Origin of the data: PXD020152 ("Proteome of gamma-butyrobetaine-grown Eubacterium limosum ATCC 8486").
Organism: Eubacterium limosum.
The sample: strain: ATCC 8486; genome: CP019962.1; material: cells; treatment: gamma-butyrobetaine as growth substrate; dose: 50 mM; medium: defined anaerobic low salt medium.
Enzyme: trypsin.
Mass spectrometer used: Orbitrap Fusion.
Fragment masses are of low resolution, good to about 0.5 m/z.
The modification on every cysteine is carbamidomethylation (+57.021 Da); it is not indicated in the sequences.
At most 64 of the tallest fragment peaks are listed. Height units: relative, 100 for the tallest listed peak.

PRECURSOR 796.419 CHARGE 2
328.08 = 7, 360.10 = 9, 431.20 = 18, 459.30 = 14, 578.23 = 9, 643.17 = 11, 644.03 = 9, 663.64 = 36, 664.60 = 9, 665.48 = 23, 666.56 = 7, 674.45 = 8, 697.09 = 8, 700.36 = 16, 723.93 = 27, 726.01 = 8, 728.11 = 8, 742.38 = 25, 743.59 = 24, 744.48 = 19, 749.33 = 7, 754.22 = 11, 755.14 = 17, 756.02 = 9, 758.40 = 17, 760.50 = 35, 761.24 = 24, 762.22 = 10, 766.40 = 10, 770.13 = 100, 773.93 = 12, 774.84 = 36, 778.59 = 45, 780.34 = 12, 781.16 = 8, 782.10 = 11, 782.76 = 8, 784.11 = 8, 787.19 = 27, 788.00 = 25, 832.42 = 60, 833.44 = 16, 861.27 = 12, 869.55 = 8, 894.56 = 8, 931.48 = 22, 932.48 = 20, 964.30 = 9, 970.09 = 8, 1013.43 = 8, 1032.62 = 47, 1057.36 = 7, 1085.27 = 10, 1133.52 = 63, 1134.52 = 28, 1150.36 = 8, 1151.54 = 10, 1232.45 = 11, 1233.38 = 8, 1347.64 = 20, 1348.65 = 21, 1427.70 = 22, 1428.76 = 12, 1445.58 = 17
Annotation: y_10 at 1133.52, y_7 at 832.42, y_9 at 1032.62, b_7 at 760.50, y_10 isotope at 1134.52, precursor-H2O^2 at 787.19, b_7-H2O at 742.38, y_8 at 931.48, b_13-H2O at 1427.70, y_12 isotope at 1348.65, y_12 at 1347.64, a_4 at 431.20, b_13 at 1445.58, y_6-H2O at 700.36, y_7 isotope at 833.44, b_4 at 459.30, b_13-H2O isotope at 1428.76, b_6-H2O at 643.17, y_11 at 1232.45, b_3 at 360.10, y_12^2 at 674.45, y_11 isotope at 1233.38
Candidate: MIDVTTVNDTELIK 0.99
Mods: none
Share of listed intensity explained: 43%
Bonds covered: 7 of 13
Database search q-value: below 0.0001
Neutral mass: 1590.823 Da